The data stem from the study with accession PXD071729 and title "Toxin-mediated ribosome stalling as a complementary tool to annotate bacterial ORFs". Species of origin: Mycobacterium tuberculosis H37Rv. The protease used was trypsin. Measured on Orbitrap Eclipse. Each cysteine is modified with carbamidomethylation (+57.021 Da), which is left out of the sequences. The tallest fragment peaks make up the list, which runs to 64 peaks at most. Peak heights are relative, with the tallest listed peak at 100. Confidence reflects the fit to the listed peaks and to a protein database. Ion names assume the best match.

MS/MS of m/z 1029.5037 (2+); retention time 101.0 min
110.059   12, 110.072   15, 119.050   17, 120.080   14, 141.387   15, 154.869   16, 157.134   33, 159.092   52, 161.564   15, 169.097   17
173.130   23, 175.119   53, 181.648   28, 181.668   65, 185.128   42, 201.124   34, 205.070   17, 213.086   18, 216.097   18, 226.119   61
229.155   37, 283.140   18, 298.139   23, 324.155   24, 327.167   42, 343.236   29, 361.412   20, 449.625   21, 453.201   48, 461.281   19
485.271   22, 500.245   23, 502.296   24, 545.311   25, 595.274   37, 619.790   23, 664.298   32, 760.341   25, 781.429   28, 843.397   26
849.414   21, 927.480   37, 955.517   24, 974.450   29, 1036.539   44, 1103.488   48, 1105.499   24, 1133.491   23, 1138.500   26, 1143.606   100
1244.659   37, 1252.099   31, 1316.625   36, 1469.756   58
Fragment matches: 229.155 = y2 +PI, 595.274 = y6, 843.397 = y8 +TF, 974.450 = y9 +M, 1103.488 = y10 +E, 185.128 = b2 +AL, 955.517 = b10, 157.134 = a2, 110.072 = H immonium, 120.080 = F immonium
Matches:
1) ALLSQSAANVEMTFGDGHPI (0.90)
Mods: none; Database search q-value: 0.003; Source protein: Acetoacetate decarboxylase (Rv3519, O53564); Protein's organism: Mycobacterium tuberculosis; Observed mass: 2056.993 Da; Order taken from the database: A1-L2, L3-V10, T13-F14, G15-H18, P19-I20